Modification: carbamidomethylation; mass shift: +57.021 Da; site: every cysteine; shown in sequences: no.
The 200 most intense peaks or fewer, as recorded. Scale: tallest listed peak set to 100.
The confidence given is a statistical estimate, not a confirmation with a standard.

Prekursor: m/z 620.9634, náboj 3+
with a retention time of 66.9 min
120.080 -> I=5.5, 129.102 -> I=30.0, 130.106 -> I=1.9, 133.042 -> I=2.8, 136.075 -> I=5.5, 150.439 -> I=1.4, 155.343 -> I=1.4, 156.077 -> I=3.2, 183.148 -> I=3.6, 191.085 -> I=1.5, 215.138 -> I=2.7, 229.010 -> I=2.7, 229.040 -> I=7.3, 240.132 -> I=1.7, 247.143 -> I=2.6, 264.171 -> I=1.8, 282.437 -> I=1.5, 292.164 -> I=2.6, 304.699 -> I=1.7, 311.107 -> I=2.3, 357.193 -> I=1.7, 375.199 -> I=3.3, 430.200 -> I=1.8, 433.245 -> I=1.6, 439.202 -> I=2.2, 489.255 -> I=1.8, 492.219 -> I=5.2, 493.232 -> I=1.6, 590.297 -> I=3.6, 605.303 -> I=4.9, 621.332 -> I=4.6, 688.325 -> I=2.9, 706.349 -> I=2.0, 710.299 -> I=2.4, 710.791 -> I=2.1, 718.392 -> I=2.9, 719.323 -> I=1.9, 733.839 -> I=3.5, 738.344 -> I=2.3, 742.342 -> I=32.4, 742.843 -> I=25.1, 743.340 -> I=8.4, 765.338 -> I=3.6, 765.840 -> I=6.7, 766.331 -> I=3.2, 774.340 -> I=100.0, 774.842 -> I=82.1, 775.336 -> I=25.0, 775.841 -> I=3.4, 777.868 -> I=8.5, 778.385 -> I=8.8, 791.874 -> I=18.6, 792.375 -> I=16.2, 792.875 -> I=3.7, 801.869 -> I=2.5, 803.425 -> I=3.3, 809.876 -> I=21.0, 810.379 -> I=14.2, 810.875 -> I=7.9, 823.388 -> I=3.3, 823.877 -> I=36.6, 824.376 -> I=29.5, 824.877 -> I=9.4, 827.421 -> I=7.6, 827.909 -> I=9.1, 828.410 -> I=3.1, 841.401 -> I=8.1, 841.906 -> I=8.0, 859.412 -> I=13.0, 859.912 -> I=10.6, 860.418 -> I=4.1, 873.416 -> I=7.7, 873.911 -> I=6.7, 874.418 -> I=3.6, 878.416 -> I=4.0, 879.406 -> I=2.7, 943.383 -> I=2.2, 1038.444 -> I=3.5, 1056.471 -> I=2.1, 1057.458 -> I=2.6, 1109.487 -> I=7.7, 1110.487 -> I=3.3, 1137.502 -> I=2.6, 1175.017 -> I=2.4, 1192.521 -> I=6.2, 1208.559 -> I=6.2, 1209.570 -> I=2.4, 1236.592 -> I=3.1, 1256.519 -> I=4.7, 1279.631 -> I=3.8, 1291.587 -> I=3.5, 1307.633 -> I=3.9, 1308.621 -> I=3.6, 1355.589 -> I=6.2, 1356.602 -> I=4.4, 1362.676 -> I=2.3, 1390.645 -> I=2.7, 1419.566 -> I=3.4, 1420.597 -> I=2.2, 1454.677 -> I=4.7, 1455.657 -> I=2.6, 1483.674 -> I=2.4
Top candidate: KYM[+15.9949]ACCLLYRGDVVP
Est. probability: 0.99
Next best: none close
Calculated mass: 1859.8732 Da; Precursor mass error: -2.6 ppm; Share of listed intensity explained: 41%; Bond coverage: 8 of 14; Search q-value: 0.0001; Neutral mass: 1859.868 Da; Stretches of unproven order: K1-Y2, A4-L7, Y9-R10, G11-D12
Assignments: 133.042 (imm. C(cam)); 136.075 (imm. Y); 215.138 (y2); 264.171 (a2); 292.164 (b2); 439.202 (b3); 492.219 (b4-H2O); 688.325 (b10^2); 765.338 (b12-H2O^2); 765.840 (b12-NH3^2); 774.340 (b12^2); 774.842 (b12^2 isotope); 823.877 (b13^2); 824.376 (b13^2 isotope); 824.877 (b13^2 2nd isotope); 873.416 (b14^2); 873.911 (b14^2 isotope); 874.418 (b14^2 2nd isotope); 943.383 (b7); 1038.444 (b8-H2O); 1056.471 (b8); 1483.674 (b12-CH4SO)

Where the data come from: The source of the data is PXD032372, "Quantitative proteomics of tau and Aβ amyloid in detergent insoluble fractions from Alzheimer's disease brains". Taxonomy: Homo sapiens. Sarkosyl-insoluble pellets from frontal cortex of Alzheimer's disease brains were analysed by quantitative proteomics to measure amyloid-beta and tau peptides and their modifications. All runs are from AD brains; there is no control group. The sample: material: frontal cortex; clinical group: Alzheimer's disease. Digested with Lys-N. Instrument = Orbitrap Eclipse; fragmentation = HCD.